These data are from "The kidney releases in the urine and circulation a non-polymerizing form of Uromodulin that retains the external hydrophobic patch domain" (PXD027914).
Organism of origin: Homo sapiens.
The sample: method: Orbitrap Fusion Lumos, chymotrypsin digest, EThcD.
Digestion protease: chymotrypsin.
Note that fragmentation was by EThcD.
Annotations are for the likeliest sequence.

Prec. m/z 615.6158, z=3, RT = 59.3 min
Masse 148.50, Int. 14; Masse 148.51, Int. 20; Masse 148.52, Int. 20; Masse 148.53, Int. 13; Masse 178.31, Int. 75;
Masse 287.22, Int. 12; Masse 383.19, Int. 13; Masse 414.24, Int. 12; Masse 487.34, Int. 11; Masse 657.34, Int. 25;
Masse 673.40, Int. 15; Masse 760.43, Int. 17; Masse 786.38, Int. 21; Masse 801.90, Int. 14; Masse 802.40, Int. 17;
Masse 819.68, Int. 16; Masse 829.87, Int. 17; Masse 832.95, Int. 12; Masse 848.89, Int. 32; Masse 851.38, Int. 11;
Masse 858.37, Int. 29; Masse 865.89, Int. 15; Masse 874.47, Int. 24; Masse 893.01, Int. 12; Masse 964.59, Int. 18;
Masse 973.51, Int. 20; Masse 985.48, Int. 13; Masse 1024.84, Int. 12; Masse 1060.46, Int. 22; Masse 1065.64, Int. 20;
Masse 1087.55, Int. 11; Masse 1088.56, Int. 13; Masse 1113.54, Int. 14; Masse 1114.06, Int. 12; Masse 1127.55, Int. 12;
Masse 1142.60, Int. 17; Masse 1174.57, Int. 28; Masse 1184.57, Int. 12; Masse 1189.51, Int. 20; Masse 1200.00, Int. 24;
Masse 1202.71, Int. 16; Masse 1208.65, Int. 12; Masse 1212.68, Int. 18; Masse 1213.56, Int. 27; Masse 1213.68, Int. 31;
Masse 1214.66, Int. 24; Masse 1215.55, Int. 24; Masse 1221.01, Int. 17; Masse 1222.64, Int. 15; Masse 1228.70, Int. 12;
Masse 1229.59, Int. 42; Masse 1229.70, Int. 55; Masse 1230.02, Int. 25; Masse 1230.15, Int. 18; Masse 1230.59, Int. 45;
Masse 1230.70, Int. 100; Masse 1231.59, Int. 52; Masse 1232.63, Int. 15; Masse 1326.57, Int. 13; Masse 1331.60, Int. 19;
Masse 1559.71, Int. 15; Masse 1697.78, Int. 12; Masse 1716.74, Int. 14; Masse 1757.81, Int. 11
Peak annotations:
- 657.34: c5
- 786.38: c6
- 848.89: c14^2
- 858.37: z14^2
- 985.48: c8
- 1060.46: z9
- 1113.54: c9
- 1184.57: c10
- 1189.51: z10
- 1326.57: z11
- 1331.60: c11
- 1559.71: c13
- 1716.74: z14+H
Likeliest peptide: LEM(ox)IHEAQQAM(ox)DIHF
ID confidence: 99%
Mods: oxidation on M3 and oxidation on M11 | Calculated monoisotopic mass: 1843.8233 Da | From protein: Clusterin (CLU, P10909) | Residues: 248-262 | Protein's organism: Homo sapiens | Precursor neutral mass: 1843.826 Da | Order taken from the database: E2-I4, A7-Q8, D12-I13